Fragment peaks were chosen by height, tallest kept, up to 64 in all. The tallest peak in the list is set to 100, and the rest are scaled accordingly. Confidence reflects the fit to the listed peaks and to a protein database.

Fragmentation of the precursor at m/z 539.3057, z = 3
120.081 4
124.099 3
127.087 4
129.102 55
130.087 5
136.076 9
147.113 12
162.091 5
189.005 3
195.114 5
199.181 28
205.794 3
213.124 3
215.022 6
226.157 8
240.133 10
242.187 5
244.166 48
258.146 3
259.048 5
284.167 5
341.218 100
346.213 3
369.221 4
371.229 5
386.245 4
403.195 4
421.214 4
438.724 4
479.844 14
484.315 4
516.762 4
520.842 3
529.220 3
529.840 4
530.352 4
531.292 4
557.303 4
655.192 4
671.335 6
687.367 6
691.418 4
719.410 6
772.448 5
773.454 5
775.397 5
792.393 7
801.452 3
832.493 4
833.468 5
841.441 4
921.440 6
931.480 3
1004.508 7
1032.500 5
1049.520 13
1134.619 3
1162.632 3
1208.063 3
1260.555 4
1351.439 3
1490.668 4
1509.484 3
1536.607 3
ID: LLKEKYGINTDPPK
ID confidence: 99%
Mods: none | Theoretical neutral mass: 1614.8981 Da | Precursor mass error: -1.8 ppm | Explained intensity: 61% | Cleavages seen: 8 of 13 | Taxon: Homo sapiens | Precursor neutral mass: 1614.895 Da | Order not shown by the fragments: L1-E4, N9-D11
Fragment assignments: 341.218 is y3, 129.102 is y1-H2O, 244.166 is y2, 199.181 is a2, 147.113 is y1, 240.133 is int(KE-H2O), 136.076 is Imm-Y, 226.157 is y2-H2O, 1004.508 is y9, 671.335 is y6, 371.229 is int(LKE), 242.187 is int(LK), 130.087 is y1-NH3, 195.114 is int(PP), 484.315 is b4, 832.493 is b7, 841.441 is y8, 258.146 is int(KE)

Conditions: Sample origin: Homo sapiens. The study profiles HLA class I and class II (HLA-DR) ligandomes of primary acute myeloid leukemia tumor samples and two AML cell lines to look for endogenous neoantigens from recurrent shared mutations such as NPM1. Thirteen patient PBMC samples were each measured three times with complementary acquisition methods on an Orbitrap Elite, and the cell lines were measured on a Fusion Lumos. The sample: material: peripheral blood mononuclear cells; clinical group: acute myeloid leukemia; extract: HLA-bound peptides (immunoprecipitation). There was no protease digestion in this experiment. The peptide ions were fragmented by HCD.